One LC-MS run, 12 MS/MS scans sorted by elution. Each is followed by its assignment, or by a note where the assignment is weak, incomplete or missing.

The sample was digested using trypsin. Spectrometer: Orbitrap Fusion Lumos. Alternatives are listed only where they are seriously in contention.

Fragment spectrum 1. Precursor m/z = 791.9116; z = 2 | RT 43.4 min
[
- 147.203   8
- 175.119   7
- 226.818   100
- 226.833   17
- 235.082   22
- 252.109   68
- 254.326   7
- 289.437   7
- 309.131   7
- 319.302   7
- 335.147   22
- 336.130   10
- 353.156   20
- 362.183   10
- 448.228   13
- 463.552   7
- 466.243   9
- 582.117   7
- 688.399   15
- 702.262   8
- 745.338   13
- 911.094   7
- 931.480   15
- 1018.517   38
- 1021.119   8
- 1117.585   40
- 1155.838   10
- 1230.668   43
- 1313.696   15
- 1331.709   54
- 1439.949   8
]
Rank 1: NHTIVSNESAEIIR (0.99)
Fragment matches: 252.109 -> b2, 1331.709 -> y12, 1230.668 -> y11, 1117.585 -> y10, 1018.517 -> y9, 235.082 -> b2-NH3, 335.147 -> b3-H2O, 353.156 -> b3, 1313.696 -> y12-H2O, 688.399 -> y6, 931.480 -> y8, 448.228 -> b4-H2O, 336.130 -> b3-NH3, 466.243 -> b4, 175.119 -> y1

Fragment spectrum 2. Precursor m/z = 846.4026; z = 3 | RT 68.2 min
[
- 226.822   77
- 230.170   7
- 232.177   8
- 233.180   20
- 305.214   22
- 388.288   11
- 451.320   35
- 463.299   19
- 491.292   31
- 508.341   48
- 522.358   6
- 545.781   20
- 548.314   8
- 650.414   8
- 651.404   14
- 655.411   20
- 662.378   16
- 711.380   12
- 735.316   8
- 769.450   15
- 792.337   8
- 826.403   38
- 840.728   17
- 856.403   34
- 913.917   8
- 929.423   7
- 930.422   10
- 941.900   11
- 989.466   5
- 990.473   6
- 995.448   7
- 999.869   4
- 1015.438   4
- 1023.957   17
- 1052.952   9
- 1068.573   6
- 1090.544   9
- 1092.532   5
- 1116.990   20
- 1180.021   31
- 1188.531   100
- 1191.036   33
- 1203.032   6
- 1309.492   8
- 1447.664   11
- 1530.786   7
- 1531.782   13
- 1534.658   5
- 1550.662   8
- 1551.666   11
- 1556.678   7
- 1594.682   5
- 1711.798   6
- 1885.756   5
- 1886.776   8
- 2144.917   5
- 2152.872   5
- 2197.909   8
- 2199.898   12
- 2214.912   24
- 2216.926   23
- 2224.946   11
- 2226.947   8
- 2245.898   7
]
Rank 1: no peptide assigned

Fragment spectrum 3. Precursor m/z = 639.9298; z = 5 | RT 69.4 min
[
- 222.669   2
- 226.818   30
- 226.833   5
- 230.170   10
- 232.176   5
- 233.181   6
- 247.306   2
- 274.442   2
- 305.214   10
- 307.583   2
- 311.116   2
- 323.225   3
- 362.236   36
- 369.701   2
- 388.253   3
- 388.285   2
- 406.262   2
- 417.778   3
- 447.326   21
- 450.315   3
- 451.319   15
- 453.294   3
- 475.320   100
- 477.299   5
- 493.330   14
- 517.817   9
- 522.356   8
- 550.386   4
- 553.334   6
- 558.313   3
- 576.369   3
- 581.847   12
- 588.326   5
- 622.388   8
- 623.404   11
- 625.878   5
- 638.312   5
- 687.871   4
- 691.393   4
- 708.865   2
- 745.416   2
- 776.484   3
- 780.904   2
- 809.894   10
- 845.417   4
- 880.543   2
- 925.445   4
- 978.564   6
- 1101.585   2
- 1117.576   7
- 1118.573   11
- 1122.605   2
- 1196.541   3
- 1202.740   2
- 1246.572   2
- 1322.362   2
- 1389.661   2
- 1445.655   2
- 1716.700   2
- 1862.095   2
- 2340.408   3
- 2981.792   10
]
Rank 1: [+304.2071]-TAVSLMAHWDSDANDNGAEANLRK[+304.2071] as its M+1 isotope (0.95)
Fragment matches: 451.319 -> y1, 581.847 -> y8 2+, 809.894 -> b12 2+, 305.214 -> intact tag, 517.817 -> y6 2+, 553.334 -> y7 2+, 978.564 -> b7, 477.299 -> b2, 845.417 -> b13 2+, 687.871 -> y10-NH3 2+, 558.313 -> b8 2+, 776.484 -> b5, 576.369 -> b3, 417.778 -> y4 2+, 453.294 -> y5 2+, 406.262 -> b1, 708.865 -> b10 2+

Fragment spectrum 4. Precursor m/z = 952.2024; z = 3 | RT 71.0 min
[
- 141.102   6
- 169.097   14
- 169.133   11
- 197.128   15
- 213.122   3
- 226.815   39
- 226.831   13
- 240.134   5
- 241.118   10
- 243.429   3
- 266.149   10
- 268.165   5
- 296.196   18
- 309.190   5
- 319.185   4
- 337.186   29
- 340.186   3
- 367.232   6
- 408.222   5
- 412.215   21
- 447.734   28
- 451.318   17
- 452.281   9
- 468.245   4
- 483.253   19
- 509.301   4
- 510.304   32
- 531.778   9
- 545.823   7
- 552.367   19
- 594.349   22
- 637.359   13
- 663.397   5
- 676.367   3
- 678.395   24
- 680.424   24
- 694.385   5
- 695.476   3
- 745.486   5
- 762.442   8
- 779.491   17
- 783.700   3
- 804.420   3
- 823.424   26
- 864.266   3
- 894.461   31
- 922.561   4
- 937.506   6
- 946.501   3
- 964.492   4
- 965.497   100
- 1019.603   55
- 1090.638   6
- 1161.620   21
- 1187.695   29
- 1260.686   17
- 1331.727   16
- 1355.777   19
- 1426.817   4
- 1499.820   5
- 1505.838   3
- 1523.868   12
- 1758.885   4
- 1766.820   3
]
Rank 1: [+304.2071]-FGQGEAAPVVAPAPAPAPE[+14.0157]VQTK[+304.2071] (0.90)
Fragment matches: 965.497 -> b7, 1019.603 -> y6, 510.304 -> y6 2+, 894.461 -> b6, 1187.695 -> y8, 337.186 -> int APAP, 823.424 -> b5, 680.424 -> y3, 678.395 -> y10 2+, 594.349 -> y8 2+, 1161.620 -> b9, 1355.777 -> y10, 552.367 -> y2, 296.196 -> int PVV, 1260.686 -> b10, 779.491 -> y4, 451.318 -> y1, 1331.727 -> b11, 197.128 -> int PV, 169.097 -> int AP, 637.359 -> b3, 1523.868 -> y12, 169.133 -> int PV-CO, 266.149 -> int PAP, 241.118 -> int PE[+14.0157], 452.281 -> b1, 762.442 -> y12 2+, 545.823 -> y7 2+, 141.102 -> int AP-CO, 367.232 -> int APVV, 937.506 -> a7, 1090.638 -> y7, 694.385 -> b4, 663.397 -> y3-NH3, 240.134 -> int AAP, 268.165 -> int APV, 1499.820 -> b13, 468.245 -> int PE[+14.0157]VQ, 1426.817 -> y11, 509.301 -> b2, 340.186 -> int PE[+14.0157]V, 213.122 -> int PE[+14.0157]-CO, 676.367 -> b4-H2O

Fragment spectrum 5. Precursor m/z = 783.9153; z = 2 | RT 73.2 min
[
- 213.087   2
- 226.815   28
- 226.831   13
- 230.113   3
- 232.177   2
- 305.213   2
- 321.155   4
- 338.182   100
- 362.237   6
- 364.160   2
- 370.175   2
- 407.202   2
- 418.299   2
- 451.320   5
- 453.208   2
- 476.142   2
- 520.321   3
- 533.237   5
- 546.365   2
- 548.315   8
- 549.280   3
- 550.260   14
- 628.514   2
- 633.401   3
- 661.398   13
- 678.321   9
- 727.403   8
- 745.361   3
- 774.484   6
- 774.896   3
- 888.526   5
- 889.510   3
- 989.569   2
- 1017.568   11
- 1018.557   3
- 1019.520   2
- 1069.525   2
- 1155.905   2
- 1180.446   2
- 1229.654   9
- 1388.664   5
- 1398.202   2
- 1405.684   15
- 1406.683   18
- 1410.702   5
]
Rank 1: [+304.2071]-GWLLNEPN[+0.9840]YR (0.99)
Fragment matches: 338.182 -> y2, 550.260 -> y4, 661.398 -> b3, 1017.568 -> b6, 1229.654 -> b8, 548.315 -> b2, 774.484 -> b4, 362.237 -> b1, 888.526 -> b5, 533.237 -> y4-NH3, 321.155 -> y2-NH3, 633.401 -> a3, 520.321 -> a2, 989.569 -> a6, 305.213 -> intact tag, 1019.520 -> y8, 453.208 -> y3, 213.087 -> int PN[+0.9840]

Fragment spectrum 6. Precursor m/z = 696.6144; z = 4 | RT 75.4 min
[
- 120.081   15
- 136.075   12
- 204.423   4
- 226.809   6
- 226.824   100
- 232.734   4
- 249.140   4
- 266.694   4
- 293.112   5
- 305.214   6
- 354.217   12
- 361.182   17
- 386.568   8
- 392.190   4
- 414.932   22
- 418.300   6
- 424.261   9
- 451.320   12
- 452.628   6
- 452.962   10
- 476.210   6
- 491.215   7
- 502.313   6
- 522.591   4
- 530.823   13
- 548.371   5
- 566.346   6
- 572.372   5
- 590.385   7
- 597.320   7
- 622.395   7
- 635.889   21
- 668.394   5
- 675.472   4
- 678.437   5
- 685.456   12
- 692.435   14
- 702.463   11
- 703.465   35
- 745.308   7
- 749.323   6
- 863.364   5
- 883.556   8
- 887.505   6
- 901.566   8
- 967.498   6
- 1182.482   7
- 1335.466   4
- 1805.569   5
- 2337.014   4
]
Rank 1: [+304.2071]-K[+304.2071]HEGPLIFAGDFNSWN[+0.9840]GER (0.99)
Fragment matches: 635.889 -> b6 2+, 361.182 -> y3, 120.081 -> immonium F, 692.435 -> b7 2+, 530.823 -> b4 2+, 354.217 -> b4 3+, 424.261 -> b6 3+, 386.568 -> b5 3+, 1182.482 -> y10, 749.323 -> y6, 476.210 -> y4, 887.505 -> b11 2+, 305.214 -> intact tag, 502.313 -> b3 2+, 863.364 -> y7

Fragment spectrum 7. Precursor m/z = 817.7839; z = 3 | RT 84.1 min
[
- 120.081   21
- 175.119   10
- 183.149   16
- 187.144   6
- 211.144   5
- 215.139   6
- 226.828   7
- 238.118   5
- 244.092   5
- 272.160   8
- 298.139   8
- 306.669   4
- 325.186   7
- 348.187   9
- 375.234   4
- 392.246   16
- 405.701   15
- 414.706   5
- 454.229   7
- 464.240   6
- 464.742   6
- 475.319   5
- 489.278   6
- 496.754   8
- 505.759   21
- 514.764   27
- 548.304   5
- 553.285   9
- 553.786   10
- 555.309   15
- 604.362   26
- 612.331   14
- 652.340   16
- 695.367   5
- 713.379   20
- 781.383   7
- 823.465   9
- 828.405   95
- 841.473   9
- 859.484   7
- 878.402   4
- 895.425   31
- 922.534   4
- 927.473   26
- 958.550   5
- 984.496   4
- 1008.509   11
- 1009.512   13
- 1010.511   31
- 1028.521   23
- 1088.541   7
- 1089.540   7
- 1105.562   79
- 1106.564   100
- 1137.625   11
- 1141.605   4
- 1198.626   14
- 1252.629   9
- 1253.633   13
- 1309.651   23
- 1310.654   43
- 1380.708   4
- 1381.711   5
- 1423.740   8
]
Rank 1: [+304.2071]-AVEPGTVLNEGGTVFTVSLTR (0.90)
Fragment matches: 604.362 -> b3, 120.081 -> immonium F, 1137.625 -> y11, 175.119 -> y1, 841.473 -> b6-H2O, 823.465 -> y7, 859.484 -> b6, 958.550 -> b7, 475.319 -> b2, 1381.711 -> y13 isotope, 922.534 -> y8, 1380.708 -> y13

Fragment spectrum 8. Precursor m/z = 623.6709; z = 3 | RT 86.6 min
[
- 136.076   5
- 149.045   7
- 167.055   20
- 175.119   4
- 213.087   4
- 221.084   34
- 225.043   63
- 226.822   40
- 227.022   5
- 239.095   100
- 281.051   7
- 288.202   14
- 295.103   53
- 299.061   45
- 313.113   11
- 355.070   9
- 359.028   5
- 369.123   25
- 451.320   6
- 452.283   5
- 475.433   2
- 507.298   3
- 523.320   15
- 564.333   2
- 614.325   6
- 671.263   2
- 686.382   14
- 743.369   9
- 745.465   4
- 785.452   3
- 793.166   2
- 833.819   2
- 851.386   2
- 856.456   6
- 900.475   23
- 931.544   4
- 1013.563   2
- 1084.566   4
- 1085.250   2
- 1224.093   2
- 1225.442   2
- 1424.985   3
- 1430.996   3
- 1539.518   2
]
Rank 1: [+304.2071]-FAYVDILQ[+0.9840]NPDIR (0.98)
Fragment matches: 900.475 -> b5, 523.320 -> b2, 686.382 -> b3, 288.202 -> y2, 743.369 -> y6, 614.325 -> y5, 856.456 -> y7, 136.076 -> immonium Y, 452.283 -> b1, 175.119 -> y1, 1084.566 -> y9, 785.452 -> b4, 1013.563 -> b6

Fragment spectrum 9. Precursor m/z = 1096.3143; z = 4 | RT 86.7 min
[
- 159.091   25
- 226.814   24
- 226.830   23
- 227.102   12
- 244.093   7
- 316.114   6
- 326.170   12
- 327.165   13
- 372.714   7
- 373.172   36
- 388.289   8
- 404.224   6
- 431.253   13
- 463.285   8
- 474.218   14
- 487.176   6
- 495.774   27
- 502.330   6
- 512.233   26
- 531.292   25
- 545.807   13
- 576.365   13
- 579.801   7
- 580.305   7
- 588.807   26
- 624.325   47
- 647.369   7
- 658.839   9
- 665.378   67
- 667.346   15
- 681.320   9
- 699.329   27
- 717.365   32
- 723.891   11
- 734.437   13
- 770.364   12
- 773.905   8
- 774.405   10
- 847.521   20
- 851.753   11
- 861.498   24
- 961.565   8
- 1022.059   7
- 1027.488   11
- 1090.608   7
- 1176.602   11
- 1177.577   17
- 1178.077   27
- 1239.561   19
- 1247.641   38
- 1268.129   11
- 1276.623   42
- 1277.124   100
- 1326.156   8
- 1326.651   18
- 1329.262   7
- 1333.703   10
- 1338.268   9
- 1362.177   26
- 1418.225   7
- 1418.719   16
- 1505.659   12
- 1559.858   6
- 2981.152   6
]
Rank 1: [+304.2071]-ASTTPVEADAWLIAVPTPFK[+304.2071]GDHEPDMTYVESAAR as its M+1 isotope (0.90)
Fragment matches: 1277.124 -> y20 2+ isotope, 665.378 -> b4, 1276.623 -> y20 2+, 1247.641 -> b10, 1178.077 -> y18 2+ isotope, 512.233 -> int PVEAD, 159.091 -> immonium W, 861.498 -> b6, 1239.561 -> y11, 1326.651 -> y21 2+ isotope, 1177.577 -> y18 2+, 1418.719 -> y23 2+ isotope, 1505.659 -> y13, 326.170 -> int PVE, 1027.488 -> y9, 1176.602 -> b9, 463.285 -> b2, 1326.156 -> y21 2+, 1418.225 -> y23 2+, 647.369 -> b4-H2O, 404.224 -> y4, 316.114 -> int EAD

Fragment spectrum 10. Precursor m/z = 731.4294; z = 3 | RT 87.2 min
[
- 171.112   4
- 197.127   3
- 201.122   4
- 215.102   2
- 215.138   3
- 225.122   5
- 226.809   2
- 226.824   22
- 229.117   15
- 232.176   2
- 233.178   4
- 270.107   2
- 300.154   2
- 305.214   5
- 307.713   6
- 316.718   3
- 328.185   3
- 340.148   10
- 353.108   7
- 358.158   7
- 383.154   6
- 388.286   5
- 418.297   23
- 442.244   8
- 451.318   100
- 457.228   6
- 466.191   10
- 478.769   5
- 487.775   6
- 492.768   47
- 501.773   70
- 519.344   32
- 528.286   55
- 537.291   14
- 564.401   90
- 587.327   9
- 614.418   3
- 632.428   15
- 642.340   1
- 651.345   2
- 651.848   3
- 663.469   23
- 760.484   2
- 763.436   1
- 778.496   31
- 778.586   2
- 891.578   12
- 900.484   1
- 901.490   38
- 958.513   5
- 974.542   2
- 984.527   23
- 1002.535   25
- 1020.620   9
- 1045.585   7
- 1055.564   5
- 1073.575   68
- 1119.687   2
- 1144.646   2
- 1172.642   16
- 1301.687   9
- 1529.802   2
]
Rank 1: [+304.2071]-LTLN[-17.0265]GDTAVELDVLK[+304.2071] (0.70); alternatively none of these (0.30)
Fragment matches: 451.318 -> y1, 564.401 -> y2, 1073.575 -> b8, 901.490 -> b6, 519.344 -> b2, 778.496 -> y4, 1002.535 -> b7, 984.527 -> b7-H2O, 418.297 -> b1, 663.469 -> y3, 1172.642 -> b9, 632.428 -> b3, 229.117 -> int VE, 891.578 -> y5, 340.148 -> int ELD-H2O, 1020.620 -> y6, 1301.687 -> b10, 358.158 -> int ELD, 1045.585 -> a8, 383.154 -> int LN[-17.0265]GD, 457.228 -> int VELD, 1055.564 -> b8-H2O, 305.214 -> intact tag, 171.112 -> int AV, 201.122 -> int VE-CO, 328.185 -> int LDV, 197.127 -> int TL-H2O, 215.138 -> int TL, 614.418 -> b3-H2O, 300.154 -> int AVE, 760.484 -> y4-H2O, 1529.802 -> b12, 215.102 -> int DV, 1119.687 -> y7, 1144.646 -> a9, 974.542 -> a7

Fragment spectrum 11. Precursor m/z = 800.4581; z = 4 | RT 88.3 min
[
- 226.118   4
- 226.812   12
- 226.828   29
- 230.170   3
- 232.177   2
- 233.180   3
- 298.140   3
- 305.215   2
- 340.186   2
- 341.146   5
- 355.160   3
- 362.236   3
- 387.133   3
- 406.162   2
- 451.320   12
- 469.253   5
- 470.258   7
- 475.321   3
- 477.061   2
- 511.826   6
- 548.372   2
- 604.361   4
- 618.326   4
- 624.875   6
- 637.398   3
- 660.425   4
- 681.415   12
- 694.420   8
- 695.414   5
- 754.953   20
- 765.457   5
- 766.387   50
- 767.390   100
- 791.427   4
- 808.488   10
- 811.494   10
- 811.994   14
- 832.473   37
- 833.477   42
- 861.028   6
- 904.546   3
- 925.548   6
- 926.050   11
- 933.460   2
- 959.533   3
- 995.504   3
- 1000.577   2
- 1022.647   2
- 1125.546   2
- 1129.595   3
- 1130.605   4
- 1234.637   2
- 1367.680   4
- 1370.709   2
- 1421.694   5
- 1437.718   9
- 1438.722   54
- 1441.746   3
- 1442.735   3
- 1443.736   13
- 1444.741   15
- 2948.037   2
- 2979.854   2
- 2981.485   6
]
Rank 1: [+304.2071]-GEK[+304.2071]VPELFIVELPQDEAGWK[+304.2071] as its M+2 isotope (0.99)
Fragment matches: 754.953 -> b8 2+, 811.994 -> b9 2+ isotope, 451.320 -> y1, 681.415 -> b7 2+, 926.050 -> b11 2+ isotope, 811.494 -> b9 2+, 694.420 -> y3, 925.548 -> b11 2+, 511.826 -> b4 2+, 624.875 -> b6 2+, 861.028 -> b10 2+, 765.457 -> y4, 637.398 -> y2, 362.236 -> b1, 1234.637 -> y8, 1022.647 -> b4, 305.215 -> intact tag

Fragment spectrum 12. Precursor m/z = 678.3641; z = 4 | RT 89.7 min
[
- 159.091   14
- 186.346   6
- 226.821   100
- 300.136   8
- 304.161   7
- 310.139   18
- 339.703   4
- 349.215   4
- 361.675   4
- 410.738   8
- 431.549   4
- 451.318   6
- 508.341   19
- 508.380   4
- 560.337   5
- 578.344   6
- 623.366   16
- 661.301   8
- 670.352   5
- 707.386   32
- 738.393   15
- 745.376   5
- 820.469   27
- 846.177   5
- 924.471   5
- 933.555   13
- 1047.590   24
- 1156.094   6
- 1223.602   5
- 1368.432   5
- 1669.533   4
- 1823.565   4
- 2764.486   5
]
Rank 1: [+304.2071]-SVSELLNPETLPMAWDN[+0.9840]GK[+304.2071] (0.99)
Fragment matches: 707.386 -> b4, 820.469 -> b5, 1047.590 -> b7, 508.341 -> y2, 623.366 -> y3, 738.393 -> y4, 159.091 -> immonium W, 933.555 -> b6, 300.136 -> int PMA, 451.318 -> y1, 578.344 -> b3, 560.337 -> b3-H2O, 1223.602 -> y8, 924.471 -> y5